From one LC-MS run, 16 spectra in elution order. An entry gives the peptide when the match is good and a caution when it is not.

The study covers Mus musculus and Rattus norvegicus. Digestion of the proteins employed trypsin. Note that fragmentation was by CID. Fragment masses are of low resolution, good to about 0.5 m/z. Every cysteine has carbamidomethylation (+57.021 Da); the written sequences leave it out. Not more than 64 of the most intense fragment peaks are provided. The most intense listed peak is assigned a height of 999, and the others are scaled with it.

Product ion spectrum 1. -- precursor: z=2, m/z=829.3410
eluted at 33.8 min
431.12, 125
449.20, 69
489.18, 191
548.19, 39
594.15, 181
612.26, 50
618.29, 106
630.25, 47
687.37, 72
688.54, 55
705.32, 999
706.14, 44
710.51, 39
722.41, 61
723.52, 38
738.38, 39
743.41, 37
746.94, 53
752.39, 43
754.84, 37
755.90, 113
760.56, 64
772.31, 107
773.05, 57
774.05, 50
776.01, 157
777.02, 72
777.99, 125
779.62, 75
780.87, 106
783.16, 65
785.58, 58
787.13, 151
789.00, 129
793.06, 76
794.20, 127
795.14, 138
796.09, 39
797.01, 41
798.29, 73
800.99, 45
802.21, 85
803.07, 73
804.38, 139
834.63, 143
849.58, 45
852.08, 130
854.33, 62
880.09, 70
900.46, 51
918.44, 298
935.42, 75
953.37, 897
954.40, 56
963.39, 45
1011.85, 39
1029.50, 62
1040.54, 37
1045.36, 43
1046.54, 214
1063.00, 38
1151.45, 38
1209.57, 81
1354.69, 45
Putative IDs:
1. [+27.9949]-M[+15.9949]GDTYQNVSENAER [50%]
2. M[+15.9949]GDT[+27.9949]YQNVSENAER [30%]
Neutral mass: 1656.667 Da
Peak assignments (first sequence):
y6+: 705.32
b8+: 953.37
y8+: 918.44
y9+: 1046.54
y4+: 489.18
b5-H2O+: 594.15
y7+: 804.38
b4-H2O+: 431.12
y5+: 618.29
y10+: 1209.57
b8-H2O+: 935.42
y6-H2O+: 687.37
b4+: 449.20
b7+: 854.33
y9-NH3+: 1029.50
b8+ isotope: 954.40
y8-H2O+: 900.46
b5+: 612.26
y6+ isotope: 706.14
b10-H2O+: 1151.45
b9+: 1040.54

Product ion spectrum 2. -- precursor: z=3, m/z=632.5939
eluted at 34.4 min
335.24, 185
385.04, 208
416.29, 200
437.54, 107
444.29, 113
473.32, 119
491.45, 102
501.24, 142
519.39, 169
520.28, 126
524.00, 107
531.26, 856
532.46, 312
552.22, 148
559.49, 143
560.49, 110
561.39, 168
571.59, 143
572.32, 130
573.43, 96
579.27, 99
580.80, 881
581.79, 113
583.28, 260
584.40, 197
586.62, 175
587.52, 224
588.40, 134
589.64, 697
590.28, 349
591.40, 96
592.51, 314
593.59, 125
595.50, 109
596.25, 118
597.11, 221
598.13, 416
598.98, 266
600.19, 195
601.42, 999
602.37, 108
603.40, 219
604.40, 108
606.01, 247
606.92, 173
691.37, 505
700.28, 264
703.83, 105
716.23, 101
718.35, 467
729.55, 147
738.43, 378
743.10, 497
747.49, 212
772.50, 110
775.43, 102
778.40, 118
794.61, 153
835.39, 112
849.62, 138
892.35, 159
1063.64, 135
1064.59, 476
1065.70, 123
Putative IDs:
1. ECISEVGGN[+0.9840]GGGSCPVCR [95%]
PTMs: deamidation on N9
Bond coverage: 10 of 17
Neutral mass: 1894.760 Da
Order taken from the database: E1-I3, E5-V6, N9-G10, C14-V16, C17-R18
Peak assignments:
y4+ or b11++: 531.26
y12++: 589.64
y5+: 691.37
y10+: 1064.59
b6+: 718.35
b6-H2O+: 700.28
b13++: 603.40
y15++: 747.49
y3-H2O+: 416.29
y2+: 335.24
y11++: 561.39
y8+: 892.35
y10+ isotope: 1065.70
y6+: 778.40
y7+: 835.39
y14++: 703.83
b7+: 775.43

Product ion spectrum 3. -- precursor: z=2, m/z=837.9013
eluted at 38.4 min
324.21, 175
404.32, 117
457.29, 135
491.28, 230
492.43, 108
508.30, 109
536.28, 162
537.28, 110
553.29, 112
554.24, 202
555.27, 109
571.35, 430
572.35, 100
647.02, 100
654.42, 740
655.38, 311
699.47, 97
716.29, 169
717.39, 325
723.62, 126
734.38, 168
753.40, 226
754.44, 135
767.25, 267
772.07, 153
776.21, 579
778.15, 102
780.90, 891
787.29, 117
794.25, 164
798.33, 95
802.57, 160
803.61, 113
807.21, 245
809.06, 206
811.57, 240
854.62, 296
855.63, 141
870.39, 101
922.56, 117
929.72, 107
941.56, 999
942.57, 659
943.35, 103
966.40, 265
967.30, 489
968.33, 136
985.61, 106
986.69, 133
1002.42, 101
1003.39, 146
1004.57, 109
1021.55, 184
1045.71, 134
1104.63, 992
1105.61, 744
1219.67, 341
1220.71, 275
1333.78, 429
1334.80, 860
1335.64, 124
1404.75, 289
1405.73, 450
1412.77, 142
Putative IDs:
1. NK[+27.9949]ANDYSTVYSASVK [70%]
2. [+27.9949]-NKANDYSTVYSASVK [15%]
Neutral mass: 1673.788 Da
Peak assignments (first sequence):
y9+: 941.56
y10+: 1104.63
y14++: 780.90
y10+ isotope: 1105.61
y6+: 654.42
y9+ isotope: 942.57
b5+: 571.35
y12+: 1333.78
y11+: 1219.67
b6-NH3+: 717.39
y6+ isotope: 655.38
y8+: 854.62
y13+: 1404.75
y11+ isotope: 1220.71
y5+: 491.28
y7+: 753.40
b5-NH3+: 554.24
b9+: 1021.55
b3-H2O+: 324.21
b6-H2O+: 716.29
b6+: 734.38
y8+ isotope: 855.63
y7+ isotope: 754.44
b8+: 922.56
y4+: 404.32
b5-H2O+: 553.29
b5+ isotope: 572.35

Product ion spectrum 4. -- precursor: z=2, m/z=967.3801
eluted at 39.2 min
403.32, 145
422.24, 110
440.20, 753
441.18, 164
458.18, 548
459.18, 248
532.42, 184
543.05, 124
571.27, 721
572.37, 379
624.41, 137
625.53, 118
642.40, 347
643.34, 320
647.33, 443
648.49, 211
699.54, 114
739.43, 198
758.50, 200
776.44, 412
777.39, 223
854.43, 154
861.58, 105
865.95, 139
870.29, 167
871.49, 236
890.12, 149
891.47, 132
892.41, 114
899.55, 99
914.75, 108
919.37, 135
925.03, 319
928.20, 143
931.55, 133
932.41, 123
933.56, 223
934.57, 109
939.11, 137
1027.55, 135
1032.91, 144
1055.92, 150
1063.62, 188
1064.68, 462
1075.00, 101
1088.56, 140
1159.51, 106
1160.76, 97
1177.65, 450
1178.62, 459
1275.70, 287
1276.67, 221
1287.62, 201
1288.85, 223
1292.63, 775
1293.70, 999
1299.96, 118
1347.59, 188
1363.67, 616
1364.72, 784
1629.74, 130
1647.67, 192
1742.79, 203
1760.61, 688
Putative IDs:
1. [+27.9949]-QGEDLADNDGDEDEDIR [85%]
PTMs: formylation on the N-terminus
Bond coverage: 10 of 16
Neutral mass: 1932.746 Da
Order taken from the database: Q1-D4, D9-G10, D15-R17
Peak assignments:
y11+: 1292.63
b4-H2O+: 440.20
b5+: 571.27
y12+: 1363.67
b4+: 458.18
y10+: 1177.65
y5+: 647.33
y6+: 776.44
b6+: 642.40
b8+: 871.49
y6+ isotope: 777.39
y5+ isotope: 648.49
b16-NH3+: 1742.79
b12+: 1287.62
y6-H2O+: 758.50
b7-H2O+: 739.43
y9+: 1063.62
y4+: 532.42
b8-NH3+: 854.43
y3+: 403.32
b6-H2O+: 624.41
y8-NH3+: 931.55
y7+: 891.47
b15-NH3+: 1629.74

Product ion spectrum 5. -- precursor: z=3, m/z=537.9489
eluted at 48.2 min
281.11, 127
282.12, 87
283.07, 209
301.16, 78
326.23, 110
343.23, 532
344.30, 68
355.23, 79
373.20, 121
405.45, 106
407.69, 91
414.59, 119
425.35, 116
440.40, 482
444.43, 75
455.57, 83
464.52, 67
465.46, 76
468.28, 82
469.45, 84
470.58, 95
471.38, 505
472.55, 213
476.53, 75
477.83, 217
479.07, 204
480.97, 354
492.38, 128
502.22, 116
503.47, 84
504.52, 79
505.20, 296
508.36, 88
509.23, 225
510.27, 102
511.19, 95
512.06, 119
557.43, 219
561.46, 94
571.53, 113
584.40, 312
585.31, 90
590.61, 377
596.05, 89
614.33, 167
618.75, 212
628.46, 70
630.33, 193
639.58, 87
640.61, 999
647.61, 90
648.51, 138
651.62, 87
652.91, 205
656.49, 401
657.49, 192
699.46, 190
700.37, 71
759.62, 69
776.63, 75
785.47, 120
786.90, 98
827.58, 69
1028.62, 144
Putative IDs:
1. [+27.9949]-SAKELVEQDIQPAR [60%]
2. S[+27.9949]AKELVEQDIQPAR [20%]
Neutral mass: 1610.825 Da
Peak assignments (first sequence):
y11-H2O++: 640.61
y3+: 343.23
y4+: 471.38
b6+: 656.49
y5+: 584.40
b5+: 557.43
y4+ isotope: 472.55
b6+ isotope: 657.49
y6+: 699.46
b9+: 1028.62
b7+: 785.47
y7++: 414.59
b10++: 571.53
y3-NH3+: 326.23
y5+ isotope: 585.31
b4+: 444.43
y6+ isotope: 700.37
a6+: 628.46
y7+: 827.58

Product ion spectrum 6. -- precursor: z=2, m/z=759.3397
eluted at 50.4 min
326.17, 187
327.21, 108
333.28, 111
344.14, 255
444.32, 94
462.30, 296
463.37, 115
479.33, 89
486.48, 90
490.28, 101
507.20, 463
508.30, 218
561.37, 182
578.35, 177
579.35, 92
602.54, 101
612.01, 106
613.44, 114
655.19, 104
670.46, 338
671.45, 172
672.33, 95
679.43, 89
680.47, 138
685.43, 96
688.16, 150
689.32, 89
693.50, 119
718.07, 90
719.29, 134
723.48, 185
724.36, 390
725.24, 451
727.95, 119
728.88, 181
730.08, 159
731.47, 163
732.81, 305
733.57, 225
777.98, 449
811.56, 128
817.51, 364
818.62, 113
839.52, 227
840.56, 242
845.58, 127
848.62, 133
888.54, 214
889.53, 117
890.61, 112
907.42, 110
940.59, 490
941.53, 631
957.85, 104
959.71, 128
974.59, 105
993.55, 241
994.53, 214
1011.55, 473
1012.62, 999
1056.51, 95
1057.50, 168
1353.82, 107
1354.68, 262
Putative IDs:
1. [+27.9949]-SNNYATDYVESVK [65%]
2. S[+27.9949]NNYATDYVESVK [20%]
Source protein: Ig-like domain-containing protein (A0ABK0LW85)
Neutral mass: 1516.665 Da
Peak assignments (first sequence):
y8+: 940.59
y9+: 1011.55
b4+: 507.20
y6+: 724.36
y4+: 462.30
b12-NH3+: 1354.68
b3+: 344.14
y9-H2O+: 993.55
y7+: 839.52
b3-H2O+: 326.17
y5+: 561.37
b5+: 578.35
y4+ isotope: 463.37
y3+: 333.28
b4-NH3+: 490.28
b9+: 1056.51
y4-H2O+: 444.32
b6+: 679.43
a4+: 479.33

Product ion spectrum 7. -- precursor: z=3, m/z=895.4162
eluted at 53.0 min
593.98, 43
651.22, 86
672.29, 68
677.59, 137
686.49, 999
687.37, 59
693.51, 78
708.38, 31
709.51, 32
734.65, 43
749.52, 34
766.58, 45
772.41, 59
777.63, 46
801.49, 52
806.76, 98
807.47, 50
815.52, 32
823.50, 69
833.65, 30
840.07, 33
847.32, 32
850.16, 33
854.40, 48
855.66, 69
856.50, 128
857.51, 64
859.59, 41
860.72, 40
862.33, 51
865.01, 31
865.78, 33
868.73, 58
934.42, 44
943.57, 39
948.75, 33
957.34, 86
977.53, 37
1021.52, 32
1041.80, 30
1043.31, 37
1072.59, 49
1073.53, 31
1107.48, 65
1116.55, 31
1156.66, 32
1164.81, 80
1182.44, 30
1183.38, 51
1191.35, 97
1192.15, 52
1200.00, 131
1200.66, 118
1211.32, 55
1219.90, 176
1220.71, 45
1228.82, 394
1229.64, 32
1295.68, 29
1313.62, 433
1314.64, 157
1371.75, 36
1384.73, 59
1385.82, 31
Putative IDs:
1. RPAISPAYSNENAPGSWNGDQDAGPL [99%]
PTMs: none
Bond coverage: 9 of 25
Neutral mass: 2683.227 Da
Order taken from the database: R1-A7, N10-N12, P14-S16, W17-N18, G19-A23, P25-L26
Peak assignments:
b13++: 686.49
y13+: 1313.62
b24++: 1228.82
b24-H2O++ or b24-NH3++: 1219.90
y13+ isotope: 1314.64
b13-H2O++: 677.59
b23++: 1200.00
b8+: 856.50
b16++: 806.76
b23-H2O++: 1191.35
b18++: 957.34
b12++: 651.22
b7+: 693.51
b8+ isotope: 857.51
y8+: 772.41
y14+: 1384.73
y10+: 1072.59
b9+: 943.57
b13+: 1371.75
y10+ isotope: 1073.53
y14+ isotope: 1385.82

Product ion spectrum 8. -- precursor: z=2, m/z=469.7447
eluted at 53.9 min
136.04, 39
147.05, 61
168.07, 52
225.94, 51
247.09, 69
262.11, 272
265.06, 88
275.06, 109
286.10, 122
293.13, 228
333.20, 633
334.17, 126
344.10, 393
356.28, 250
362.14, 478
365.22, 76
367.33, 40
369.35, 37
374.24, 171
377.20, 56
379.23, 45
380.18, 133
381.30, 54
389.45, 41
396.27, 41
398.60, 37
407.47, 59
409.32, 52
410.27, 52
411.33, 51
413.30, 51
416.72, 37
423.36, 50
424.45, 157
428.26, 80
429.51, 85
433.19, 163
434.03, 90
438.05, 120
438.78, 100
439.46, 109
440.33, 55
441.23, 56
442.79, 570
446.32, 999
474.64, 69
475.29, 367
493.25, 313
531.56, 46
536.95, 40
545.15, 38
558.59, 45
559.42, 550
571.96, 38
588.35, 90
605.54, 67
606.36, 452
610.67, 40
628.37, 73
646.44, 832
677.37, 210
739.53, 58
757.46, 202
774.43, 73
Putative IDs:
1. [+27.9949]-YTSLLADK [85%]
PTMs: formylation on the N-terminus
Bond coverage: 7 of 7
Neutral mass: 937.475 Da
Order taken from the database: none
Peak assignments:
y4+: 446.32
y6+: 646.44
y3+: 333.20
y5+: 559.42
b3-H2O+: 362.14
b5+: 606.36
b4-H2O+: 475.29
b4+: 493.25
y2+: 262.11
b2+: 293.13
b6+: 677.37
y7++: 374.24
b3+: 380.18
b2-H2O+: 275.06
b5-H2O+: 588.35
a2+: 265.06
y4-H2O+: 428.26
y6-H2O+: 628.37
b7-H2O+: 774.43
y1+: 147.05
immonium Y: 136.04

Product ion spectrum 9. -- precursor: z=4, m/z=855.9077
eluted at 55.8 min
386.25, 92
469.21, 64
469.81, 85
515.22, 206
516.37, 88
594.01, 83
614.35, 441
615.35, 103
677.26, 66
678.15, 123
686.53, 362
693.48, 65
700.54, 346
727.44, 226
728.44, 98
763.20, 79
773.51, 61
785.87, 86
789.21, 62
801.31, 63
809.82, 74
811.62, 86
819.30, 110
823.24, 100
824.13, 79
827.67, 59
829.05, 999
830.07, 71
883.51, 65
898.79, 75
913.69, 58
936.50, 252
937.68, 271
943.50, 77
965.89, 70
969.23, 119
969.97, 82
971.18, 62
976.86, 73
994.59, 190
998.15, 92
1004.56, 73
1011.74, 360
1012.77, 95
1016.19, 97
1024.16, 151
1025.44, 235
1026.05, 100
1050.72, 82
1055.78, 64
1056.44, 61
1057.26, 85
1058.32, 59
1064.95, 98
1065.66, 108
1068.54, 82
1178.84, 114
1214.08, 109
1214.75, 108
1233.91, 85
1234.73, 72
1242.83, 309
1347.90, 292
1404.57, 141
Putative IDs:
1. RPAISPAYSNENAPGS[+27.9949]WNGDQDAGPLLVENPR [75%]
Neutral mass: 3419.602 Da
Peak assignments:
y5+: 614.35
b13++: 686.53
b24++: 1242.83
b26++: 1347.90
y8+: 937.68
y19++: 1025.44
y6+: 727.44
y4+: 515.22
y9+: 994.59
b27++: 1404.57
b22++: 1178.84
b23++: 1214.08
y10+: 1065.66
y5+ isotope: 615.35
y6+ isotope: 728.44
y3+: 386.25
y4+ isotope: 516.37
b20++: 1057.26
b11++: 594.01
b9+: 943.50
y18++: 976.86
b7+: 693.48
y8++: 469.21

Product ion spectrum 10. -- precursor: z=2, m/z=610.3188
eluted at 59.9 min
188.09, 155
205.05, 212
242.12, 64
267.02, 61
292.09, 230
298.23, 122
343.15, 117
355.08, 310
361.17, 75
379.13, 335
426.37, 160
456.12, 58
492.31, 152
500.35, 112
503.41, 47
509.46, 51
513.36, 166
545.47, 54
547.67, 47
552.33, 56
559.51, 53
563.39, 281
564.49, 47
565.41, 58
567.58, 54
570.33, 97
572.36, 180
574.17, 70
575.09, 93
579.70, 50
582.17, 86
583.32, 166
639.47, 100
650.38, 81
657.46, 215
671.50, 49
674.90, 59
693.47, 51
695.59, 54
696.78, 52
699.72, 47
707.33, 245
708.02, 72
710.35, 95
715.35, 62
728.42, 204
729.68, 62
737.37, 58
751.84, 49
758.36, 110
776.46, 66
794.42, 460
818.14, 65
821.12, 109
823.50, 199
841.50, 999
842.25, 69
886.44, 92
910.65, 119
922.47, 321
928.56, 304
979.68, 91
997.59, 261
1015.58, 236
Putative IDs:
1. AIIQSGSALSSW [99%]
PTMs: none
Bond coverage: 9 of 11
Neutral mass: 1218.623 Da
Order taken from the database: A1-I3
Peak assignments:
b9+: 841.50
y8+: 794.42
y3+: 379.13
y9+: 922.47
b10+: 928.56
y5+: 563.39
b11-H2O+: 997.59
y7+: 707.33
b11+: 1015.58
y2+: 292.09
b7+: 657.46
y1+: 205.05
b8+: 728.42
b9-H2O+: 823.50
b5+: 513.36
b4+: 426.37
y1-NH3+: 188.09
y4+: 492.31
b3+: 298.23
b7-H2O+: 639.47
b6+: 570.33
b8-H2O+: 710.35
y6+: 650.38
y3-H2O+: 361.17
y8-H2O+: 776.46
b6-H2O+: 552.33
y5+ isotope: 564.49

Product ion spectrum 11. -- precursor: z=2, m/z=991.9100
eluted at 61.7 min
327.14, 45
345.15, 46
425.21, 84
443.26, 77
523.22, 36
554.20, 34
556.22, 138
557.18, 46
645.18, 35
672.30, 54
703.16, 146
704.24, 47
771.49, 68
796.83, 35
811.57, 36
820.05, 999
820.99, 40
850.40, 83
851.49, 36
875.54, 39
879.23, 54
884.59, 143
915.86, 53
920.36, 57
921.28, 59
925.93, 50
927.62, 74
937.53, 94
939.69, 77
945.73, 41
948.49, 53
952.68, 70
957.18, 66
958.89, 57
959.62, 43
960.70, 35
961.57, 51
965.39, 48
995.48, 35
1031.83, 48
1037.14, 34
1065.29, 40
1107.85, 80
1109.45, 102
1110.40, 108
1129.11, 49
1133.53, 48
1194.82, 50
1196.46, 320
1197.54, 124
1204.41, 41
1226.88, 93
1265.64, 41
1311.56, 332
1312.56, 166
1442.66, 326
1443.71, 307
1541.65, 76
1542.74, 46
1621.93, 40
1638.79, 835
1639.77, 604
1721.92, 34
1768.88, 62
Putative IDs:
1. NTEPVMDSDGSFFMYS[+27.9949]K [85%]
PTMs: formylation on S16
Bond coverage: 11 of 16
Neutral mass: 1981.805 Da
Order taken from the database: N1-T2, D9-G10, M14-K17
Peak assignments:
y14++: 820.05
y14+: 1638.79
y14+ isotope: 1639.77
y11+: 1311.56
y12+: 1442.66
y10+: 1196.46
y12+ isotope: 1443.71
y11+ isotope: 1312.56
y5+: 703.16
y15++: 884.59
y4+: 556.22
y10+ isotope: 1197.54
y9+: 1109.45
y7+: 937.53
y3+ or b4-NH3+: 425.21
y6+: 850.40
y13++: 771.49
y7-NH3+: 920.36
b6+: 672.30
y16-H2O++: 925.93
b11+: 1133.53
y5+ isotope: 704.24
y4+ isotope: 557.18
b3+: 345.15
b3-H2O+: 327.14
b5-H2O+: 523.22
y6+ isotope: 851.49

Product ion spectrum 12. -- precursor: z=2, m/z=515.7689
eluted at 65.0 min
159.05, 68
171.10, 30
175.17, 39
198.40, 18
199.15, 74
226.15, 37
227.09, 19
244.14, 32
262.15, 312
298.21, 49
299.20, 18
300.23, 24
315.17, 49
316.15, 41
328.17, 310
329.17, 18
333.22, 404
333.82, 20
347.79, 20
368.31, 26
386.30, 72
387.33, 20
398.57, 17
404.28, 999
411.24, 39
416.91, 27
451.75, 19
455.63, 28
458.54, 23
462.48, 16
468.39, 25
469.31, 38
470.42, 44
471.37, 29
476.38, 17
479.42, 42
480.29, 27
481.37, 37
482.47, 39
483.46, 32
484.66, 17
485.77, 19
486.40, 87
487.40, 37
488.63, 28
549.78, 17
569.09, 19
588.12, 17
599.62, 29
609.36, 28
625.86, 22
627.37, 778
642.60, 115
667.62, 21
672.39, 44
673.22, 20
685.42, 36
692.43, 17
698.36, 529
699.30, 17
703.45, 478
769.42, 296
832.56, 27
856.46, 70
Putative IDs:
1. [+27.9949]-GLEWIAASR [90%]
PTMs: formylation on the N-terminus
Bond coverage: 6 of 8
Neutral mass: 1029.523 Da
Order taken from the database: G1-L2, W4-I5
Peak assignments:
y4+: 404.28
b5+: 627.37
b6+: 698.36
y6+: 703.45
y3+: 333.22
y2+: 262.15
b3+: 328.17
b7+: 769.42
a4+: 486.40
b2+: 199.15
y4-H2O+: 386.30
b8+: 856.46
immonium W: 159.05
y3-H2O+: 315.17
y1+: 175.17
y6-H2O+: 685.42
y2-H2O+: 244.14
a2+: 171.10
b5-H2O+: 609.36
y7+: 832.56
a3+: 300.23
b6+ isotope: 699.30

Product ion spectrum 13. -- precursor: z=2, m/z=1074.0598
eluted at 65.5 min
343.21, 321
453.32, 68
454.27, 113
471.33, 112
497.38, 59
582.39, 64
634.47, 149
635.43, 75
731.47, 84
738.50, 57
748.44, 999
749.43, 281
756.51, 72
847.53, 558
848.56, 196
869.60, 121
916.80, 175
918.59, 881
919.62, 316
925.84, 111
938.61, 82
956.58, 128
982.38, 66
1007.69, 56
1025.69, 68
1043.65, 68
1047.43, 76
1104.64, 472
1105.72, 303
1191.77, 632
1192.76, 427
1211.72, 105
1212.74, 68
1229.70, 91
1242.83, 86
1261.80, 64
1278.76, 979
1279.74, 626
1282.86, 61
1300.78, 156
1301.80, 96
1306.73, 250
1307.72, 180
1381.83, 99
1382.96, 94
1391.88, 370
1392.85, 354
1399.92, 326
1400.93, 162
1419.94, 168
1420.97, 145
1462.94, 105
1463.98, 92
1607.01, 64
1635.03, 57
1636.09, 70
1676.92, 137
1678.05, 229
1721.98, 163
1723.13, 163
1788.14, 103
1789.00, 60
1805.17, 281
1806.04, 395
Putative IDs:
1. AIIQS[+27.9949]GSALSSWAVNYQPVK [35%]
2. AIIQSGS[+27.9949]ALSSWAVNYQPVK [35%]
3. [+27.9949]-AIIQSGSALSSWAVNYQPVK [15%]
Neutral mass: 2146.105 Da
Peak assignments (first sequence):
y6+: 748.44
y11+: 1278.76
y8+: 918.59
y10+: 1191.77
y11+ isotope: 1279.74
y7+: 847.53
y9+: 1104.64
y10+ isotope: 1192.76
y12+: 1391.88
y12+ isotope: 1392.85
b14+: 1399.92
y3+: 343.21
y8+ isotope: 919.62
y9+ isotope: 1105.72
y6+ isotope: 749.43
y7+ isotope: 848.56
y17-H2O++: 916.80
y16+: 1721.98
y16+ isotope: 1723.13
b14+ isotope: 1400.93
b13+: 1300.78
y5+: 634.47
b16+: 1676.92
b10+: 956.58
b9+: 869.60
y4-NH3+: 454.27
y4+: 471.33
y17++: 925.84
y13+: 1462.94
b12-H2O+: 1211.72
b14-H2O+: 1381.83
b13+ isotope: 1301.80
b14-H2O+ isotope: 1382.96
y13+ isotope: 1463.98
b12+: 1229.70
y6-NH3+: 731.47
b10-H2O+: 938.61
y5+ isotope: 635.43
b8+: 756.51
b11-H2O+: 1025.69
b11+: 1043.65
y4-H2O+: 453.32
y18++: 982.38
y15+: 1607.01
y11-NH3+: 1261.80
b13-H2O+: 1282.86
b8-H2O+: 738.50

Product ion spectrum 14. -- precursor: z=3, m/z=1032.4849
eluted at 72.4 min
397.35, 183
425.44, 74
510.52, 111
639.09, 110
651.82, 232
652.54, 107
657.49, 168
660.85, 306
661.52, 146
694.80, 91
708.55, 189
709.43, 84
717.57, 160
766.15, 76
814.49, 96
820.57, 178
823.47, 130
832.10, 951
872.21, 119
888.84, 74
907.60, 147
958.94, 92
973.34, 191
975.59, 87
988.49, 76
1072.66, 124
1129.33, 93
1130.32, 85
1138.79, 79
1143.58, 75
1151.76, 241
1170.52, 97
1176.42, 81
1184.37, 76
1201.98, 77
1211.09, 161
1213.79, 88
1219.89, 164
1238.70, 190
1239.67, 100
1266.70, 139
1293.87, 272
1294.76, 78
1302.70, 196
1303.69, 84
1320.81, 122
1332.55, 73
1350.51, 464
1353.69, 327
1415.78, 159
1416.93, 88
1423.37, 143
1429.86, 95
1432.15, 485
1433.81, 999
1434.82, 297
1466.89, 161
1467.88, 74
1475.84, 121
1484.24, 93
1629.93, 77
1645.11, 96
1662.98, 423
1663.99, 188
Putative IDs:
1. NGELEQDYK[+27.9949]NTLPVLDSDESYFLYSK [60%]
2. [+27.9949]-NGELEQDYKNTLPVLDSDESYFLYSK [5%]
3. NGELEQDYKNT[+27.9949]LPVLDSDESYFLYSK [5%]
Neutral mass: 3094.433 Da
Peak assignments (first sequence):
b12+: 1433.81
y14++: 832.10
b24++: 1432.15
b23++: 1350.51
y14+: 1662.98
y11+: 1353.69
b11++: 660.85
b12+ isotope: 1434.82
b22++: 1293.87
y9+: 1151.76
b11-H2O+: 1302.70
b17++: 973.34
y10+: 1238.70
y14+ isotope: 1663.99
y3+: 397.35
y6+: 820.57
y5+: 657.49
y12+: 1466.89
b12++: 717.57
b12-H2O+: 1415.78
y7+: 907.60
b11+: 1320.81
b15++: 872.21
y4+: 510.52
y10+ isotope: 1239.67
b12-H2O+ isotope: 1416.93
b20++: 1138.79
b14+: 1629.93
b13++: 766.15
y12+ isotope: 1467.88

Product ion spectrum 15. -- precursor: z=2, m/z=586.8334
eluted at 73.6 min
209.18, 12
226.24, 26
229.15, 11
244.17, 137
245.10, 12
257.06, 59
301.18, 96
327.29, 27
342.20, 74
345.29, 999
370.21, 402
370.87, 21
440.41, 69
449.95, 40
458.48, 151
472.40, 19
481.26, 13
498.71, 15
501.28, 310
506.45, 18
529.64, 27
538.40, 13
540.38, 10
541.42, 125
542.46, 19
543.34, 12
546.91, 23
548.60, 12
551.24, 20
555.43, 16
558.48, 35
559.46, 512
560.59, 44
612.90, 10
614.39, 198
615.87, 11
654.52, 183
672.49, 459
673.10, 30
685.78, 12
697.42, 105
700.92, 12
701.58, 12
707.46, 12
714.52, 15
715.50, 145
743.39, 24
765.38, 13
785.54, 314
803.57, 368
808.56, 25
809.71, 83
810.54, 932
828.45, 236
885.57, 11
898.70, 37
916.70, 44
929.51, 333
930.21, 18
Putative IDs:
1. [+27.9949]-DILMITLTPK [90%]
PTMs: formylation on the N-terminus
Bond coverage: 7 of 9
Source protein: Ig gamma-2C chain C region (P20762)
Neutral mass: 1171.652 Da
Order taken from the database: D1-I2, P9-K10
Peak assignments:
y3+: 345.29
b7-H2O+: 810.54
y5+: 559.46
y6+: 672.49
b3+: 370.21
y7+: 803.57
b8+: 929.51
b4+: 501.28
b7+: 828.45
b5+: 614.39
y6-H2O+: 654.52
y4+: 458.48
b6+: 715.50
y2+: 244.17
y5-H2O+: 541.42
b6-H2O+: 697.42
a3+: 342.20
y4-H2O+: 440.41
b2+: 257.06
y8+: 916.70
y5+ isotope: 560.59
y8-H2O++: 449.95
y8-H2O+: 898.70
y3-H2O+: 327.29
y2-H2O+: 226.24

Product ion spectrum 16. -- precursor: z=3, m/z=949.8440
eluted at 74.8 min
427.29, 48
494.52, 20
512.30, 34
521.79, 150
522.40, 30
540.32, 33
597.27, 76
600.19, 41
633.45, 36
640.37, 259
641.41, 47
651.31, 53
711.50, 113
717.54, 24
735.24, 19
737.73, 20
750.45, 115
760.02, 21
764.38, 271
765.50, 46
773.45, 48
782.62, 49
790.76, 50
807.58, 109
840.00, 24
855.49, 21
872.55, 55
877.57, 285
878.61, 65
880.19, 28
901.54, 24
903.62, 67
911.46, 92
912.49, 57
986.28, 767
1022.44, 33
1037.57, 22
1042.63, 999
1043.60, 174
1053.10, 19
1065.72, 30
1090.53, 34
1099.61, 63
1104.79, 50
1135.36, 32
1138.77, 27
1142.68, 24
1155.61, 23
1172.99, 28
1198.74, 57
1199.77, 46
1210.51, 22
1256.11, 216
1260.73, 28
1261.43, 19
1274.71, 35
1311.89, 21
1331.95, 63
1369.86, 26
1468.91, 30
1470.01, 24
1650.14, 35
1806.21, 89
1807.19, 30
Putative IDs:
1. [+27.9949]-VPLPSEILGPVDQYLGVPYAAPPIGEK [40%]
Neutral mass: 2846.510 Da
Peak assignments:
y10+: 1042.63
y19++: 986.28
b8+: 877.57
b7+: 764.38
y6+: 640.37
y24++: 1256.11
y10+ isotope: 1043.60
y10++: 521.79
y7+: 711.50
b17+: 1806.21
b17++: 903.62
b8+ isotope: 878.61
y12+: 1198.74
b6+: 651.31
b21++: 1104.79
y8+: 782.62
y6+ isotope: 641.41
y12+ isotope: 1199.77
b6-H2O+: 633.45
b15+: 1650.14
b5+: 522.40
b17+ isotope: 1807.19
y13+: 1311.89
b14-H2O++: 760.02